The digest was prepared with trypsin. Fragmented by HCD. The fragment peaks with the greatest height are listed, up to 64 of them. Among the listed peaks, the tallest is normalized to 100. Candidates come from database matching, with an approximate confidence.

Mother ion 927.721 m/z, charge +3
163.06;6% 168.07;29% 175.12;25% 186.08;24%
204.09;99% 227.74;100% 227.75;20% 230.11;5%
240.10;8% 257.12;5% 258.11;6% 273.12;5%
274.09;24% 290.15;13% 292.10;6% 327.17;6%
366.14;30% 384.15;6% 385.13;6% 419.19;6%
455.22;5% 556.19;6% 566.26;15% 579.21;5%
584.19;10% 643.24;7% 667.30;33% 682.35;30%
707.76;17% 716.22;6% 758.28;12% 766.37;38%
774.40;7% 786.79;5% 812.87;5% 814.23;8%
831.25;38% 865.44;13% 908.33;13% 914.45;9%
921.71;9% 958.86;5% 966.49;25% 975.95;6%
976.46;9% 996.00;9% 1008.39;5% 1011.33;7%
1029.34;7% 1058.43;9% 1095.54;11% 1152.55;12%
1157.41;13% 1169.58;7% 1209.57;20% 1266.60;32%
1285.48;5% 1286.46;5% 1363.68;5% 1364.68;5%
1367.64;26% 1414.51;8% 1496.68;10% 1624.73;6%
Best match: SC[Carbamidomethyl]HGNC[Carbamidomethyl]DPTQQETGGGETVVTFEDR 99%
Modifications: carbamidomethylation on C2 and carbamidomethylation on C6
Bond coverage: 20 of 24
Order not fixed by the main ion series: S1-H3, G4-N5, P8-T9
Fragment annotation:
y6 766.37
b7 831.25
y5 667.30
y12 1266.60
y13 1367.64
y8 966.49
y1 175.12
y11 1209.57
b12²⁺ 707.76
y4 566.26
y7 865.44
b10 1157.41
b17²⁺ 908.33
y2 290.15
y10 1152.55
b13²⁺ 758.28
y9 1095.54
y14 1496.68
prec-H2O³⁺ 921.71
y18²⁺ isotope 976.46
b7-NH3 814.23
b12 1414.51
internal-QE-H2O 240.10
b11²⁺ 643.24
b9-H2O 1011.33
b9 1029.34
b6 716.22
b3 385.13
y18²⁺ 975.95
internal-QE 258.11
internal-PTQ 327.17
y3 419.19
b5 556.19
y15 1624.73
internal-PTQQ 455.22
y15²⁺ 812.87
internal-TQ 230.11
internal-QQ 257.12
b18²⁺ 958.86
y2-NH3 273.12
b14²⁺ 786.79
b19²⁺ 1008.39
b10²⁺ 579.21